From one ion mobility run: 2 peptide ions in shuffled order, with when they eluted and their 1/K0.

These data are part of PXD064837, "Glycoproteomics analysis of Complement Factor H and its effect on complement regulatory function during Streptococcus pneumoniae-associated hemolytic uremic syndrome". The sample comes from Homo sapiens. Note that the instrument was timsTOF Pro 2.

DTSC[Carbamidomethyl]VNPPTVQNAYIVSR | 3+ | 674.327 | 12.3 min | 0.916
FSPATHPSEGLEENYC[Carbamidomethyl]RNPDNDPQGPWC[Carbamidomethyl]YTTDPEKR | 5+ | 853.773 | 12.5 min | 1.014